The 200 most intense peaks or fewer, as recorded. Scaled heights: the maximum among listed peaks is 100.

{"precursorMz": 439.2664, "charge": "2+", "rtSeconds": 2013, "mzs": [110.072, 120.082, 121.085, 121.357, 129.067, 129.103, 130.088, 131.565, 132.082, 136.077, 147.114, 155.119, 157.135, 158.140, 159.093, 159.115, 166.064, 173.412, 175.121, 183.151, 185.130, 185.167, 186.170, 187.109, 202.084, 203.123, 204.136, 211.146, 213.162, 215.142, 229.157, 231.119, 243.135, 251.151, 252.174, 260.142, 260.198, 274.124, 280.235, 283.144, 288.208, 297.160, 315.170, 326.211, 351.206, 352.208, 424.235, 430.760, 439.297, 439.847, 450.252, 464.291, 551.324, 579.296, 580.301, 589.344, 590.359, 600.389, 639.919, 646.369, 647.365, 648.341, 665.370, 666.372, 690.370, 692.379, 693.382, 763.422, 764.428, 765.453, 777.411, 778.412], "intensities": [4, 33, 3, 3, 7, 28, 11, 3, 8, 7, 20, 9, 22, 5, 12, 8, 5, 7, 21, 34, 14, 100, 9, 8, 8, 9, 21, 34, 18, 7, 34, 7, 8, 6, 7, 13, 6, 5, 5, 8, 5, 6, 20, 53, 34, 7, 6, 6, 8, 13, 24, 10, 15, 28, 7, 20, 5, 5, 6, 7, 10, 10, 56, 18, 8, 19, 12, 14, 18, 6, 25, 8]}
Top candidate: LVNSLFGK - very high
Mods: none; Molecular formula: C41H68N10O11; Calculated monoisotopic mass: 876.5069 Da; Mass error: +12.9 ppm; Explained intensity: 40%; Bonds covered: 6 of 7; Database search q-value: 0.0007; Measured neutral mass: 876.518 Da; Order not shown by the fragments: L1-V2
Peak assignments:
147.114: y1
204.136: y2
351.206: y3
464.291: y4
551.324: y5
665.370: y6
213.162: b2
129.103: y1-H2O
130.088: y1-NH3
187.109: y2-NH3
648.341: y6-NH3
185.167: a2
297.160: int NSL-H2O
315.170: int NSL
120.082: F immonium
121.085: F immonium iso1
186.170: a2 iso1
352.208: y3 iso1
666.372: y6 iso1

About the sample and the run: The digest was prepared with trypsin. Spectra from Orbitrap Fusion, fragmentation method HCD.